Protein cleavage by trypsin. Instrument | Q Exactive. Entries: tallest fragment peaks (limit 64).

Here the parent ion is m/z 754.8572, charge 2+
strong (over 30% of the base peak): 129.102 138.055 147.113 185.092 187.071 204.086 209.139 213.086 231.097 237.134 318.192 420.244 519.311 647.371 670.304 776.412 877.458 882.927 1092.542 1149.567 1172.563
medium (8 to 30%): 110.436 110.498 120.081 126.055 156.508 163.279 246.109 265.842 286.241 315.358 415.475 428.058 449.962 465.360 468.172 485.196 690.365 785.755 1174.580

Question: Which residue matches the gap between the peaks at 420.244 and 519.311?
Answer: That is a gap of 99.067, so it matches valine (V) (residue mass 99.068).

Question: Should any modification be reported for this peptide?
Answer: Modifications to report: none.

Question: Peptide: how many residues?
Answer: Number of residues: 15.

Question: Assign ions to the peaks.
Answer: 420.244 -> y4, 877.458 -> y9, 213.086 -> b2-H2O, 776.412 -> y8, 647.371 -> y7, 147.113 -> y1, 1092.542 -> y11, 1149.567 -> y12, 129.102 -> y1-H2O, 187.071 -> internal EG, 231.097 -> b2, 519.311 -> y5

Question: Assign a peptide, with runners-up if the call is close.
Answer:
1. ETEGSQTEGAVSSVK, probability 99%

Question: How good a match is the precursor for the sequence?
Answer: Calculation gives m/z 754.8574, hence an error of -0.2 ppm.

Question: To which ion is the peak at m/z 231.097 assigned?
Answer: m/z 231.097 corresponds to b2, i.e. the first 2 residues (ET), charge 1+.

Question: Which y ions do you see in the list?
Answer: y1, y4, y5, y7, y8, y9, y11 and y12.